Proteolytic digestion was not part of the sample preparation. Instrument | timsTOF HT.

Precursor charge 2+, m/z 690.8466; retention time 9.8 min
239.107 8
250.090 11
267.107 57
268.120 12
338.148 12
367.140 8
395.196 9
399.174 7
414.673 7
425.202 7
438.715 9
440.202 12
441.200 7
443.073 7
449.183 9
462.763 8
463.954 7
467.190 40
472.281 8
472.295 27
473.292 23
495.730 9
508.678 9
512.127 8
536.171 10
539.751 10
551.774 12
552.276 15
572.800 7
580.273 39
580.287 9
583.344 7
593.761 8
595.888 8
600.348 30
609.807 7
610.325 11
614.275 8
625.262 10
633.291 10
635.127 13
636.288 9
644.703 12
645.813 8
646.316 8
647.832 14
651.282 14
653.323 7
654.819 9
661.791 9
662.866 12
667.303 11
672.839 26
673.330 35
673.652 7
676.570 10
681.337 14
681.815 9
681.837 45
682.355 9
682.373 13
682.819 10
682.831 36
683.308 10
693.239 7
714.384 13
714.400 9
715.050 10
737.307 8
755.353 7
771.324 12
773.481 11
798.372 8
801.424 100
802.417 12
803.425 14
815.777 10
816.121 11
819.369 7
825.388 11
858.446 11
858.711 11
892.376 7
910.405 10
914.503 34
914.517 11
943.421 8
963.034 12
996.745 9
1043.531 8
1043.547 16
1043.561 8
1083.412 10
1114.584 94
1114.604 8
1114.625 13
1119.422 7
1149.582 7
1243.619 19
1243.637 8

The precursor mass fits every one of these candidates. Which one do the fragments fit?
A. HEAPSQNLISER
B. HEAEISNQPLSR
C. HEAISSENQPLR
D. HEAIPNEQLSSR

HEAEISNQPLSR, option B. Number of matched b and y ions: 5 for A, 13 for B, 5 for C and 5 for D.

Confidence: near certain
Fragment assignments: {"267.107": "b2", "338.148": "b3", "449.183": "b4-H2O", "467.190": "b4", "472.281": "y4", "552.276": "a5", "580.273": "b5", "600.348": "y5", "667.303": "b6", "681.837": "prec-H2O++", "714.384": "y6", "801.424": "y7", "892.376": "b8-NH3", "914.503": "y8", "1043.547": "y9", "1114.584": "y10", "1243.637": "y11"}